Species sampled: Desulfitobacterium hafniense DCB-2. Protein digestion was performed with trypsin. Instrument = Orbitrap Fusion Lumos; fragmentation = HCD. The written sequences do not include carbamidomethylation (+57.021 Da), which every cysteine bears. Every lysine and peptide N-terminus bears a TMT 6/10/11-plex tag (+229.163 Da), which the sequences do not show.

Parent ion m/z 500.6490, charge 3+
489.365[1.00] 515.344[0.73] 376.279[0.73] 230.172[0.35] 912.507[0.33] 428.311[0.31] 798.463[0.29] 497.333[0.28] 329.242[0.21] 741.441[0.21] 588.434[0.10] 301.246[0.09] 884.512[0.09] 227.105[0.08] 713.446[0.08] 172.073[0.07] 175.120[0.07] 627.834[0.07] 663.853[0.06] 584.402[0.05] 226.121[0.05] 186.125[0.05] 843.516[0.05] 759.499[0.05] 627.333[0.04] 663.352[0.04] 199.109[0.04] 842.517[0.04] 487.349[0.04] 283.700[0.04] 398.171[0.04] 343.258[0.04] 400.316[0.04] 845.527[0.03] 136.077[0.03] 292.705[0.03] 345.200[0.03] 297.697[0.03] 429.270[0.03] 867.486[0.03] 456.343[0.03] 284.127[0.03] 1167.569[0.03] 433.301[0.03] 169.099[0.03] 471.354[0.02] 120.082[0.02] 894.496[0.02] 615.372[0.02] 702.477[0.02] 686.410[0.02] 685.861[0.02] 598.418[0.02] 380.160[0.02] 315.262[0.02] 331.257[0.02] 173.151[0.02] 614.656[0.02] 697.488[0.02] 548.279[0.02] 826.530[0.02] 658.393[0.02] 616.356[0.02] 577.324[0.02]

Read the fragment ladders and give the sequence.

A neutral mass of 1498.925 Da follows from the precursor at m/z 500.6490 with charge 3+.

y series, C-terminal residue first, counted from water plus a proton (19.018):
y1 376.279: +357.261 = K(+229.16)
y2 489.365: +113.086 = L/I
y3 588.434: +99.069 = V
y4 702.477: +114.043 = N
y5 759.499: +57.022 = G
From the last y ion to the whole peptide (MH+): 740.43 = a stretch of undetermined residues

With a proton (1.007) as the starting point, the b ladder from the N-terminus reads:
b1 329.242: +328.235 = V with the terminal +229.16
b2 428.311: +99.069 = V
b3 515.344: +87.033 = S
b5 741.441: +226.097 = maybe E + P; order not shown
b6 798.463: +57.022 = G
b7 912.507: +114.044 = N
Difference between MH+ less water and the last b ion: 569.41 = a stretch of undetermined residues

Partial sequence: VVS[226.097]GNVLK. L is written for L/I.

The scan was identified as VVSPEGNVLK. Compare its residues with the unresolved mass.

PE accounts for the 226.097 gap (calc. 226.095).
Whole peptide: calculated 1498.912 Da, measured 1498.925.

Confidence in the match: near certain, 99%
Peak assignments: y1+ +K (376.28) | y2+ +L (489.37) | y3+ +V (588.43) | y4+ +N (702.48) | y5+ +G (759.50) | b1+ +V (329.24) | b2+ +V (428.31) | b3+ +S (515.34) | b5+ +PE (741.44) | b6+ +G (798.46) | b7+ +N (912.51) | y2-H2O+ (471.35) | b3-H2O+ (497.33) | b7-H2O+ (894.50) | a1+ (301.25) | a2+ (400.32) | a3+ (487.35) | a5+ (713.45) | a7+ (884.51) | int. GN (172.07) | int. PE-CO (199.11) | int. PE (227.11) | int. PEG (284.13) | int. PEGN (398.17) | cleaved tag (230.17)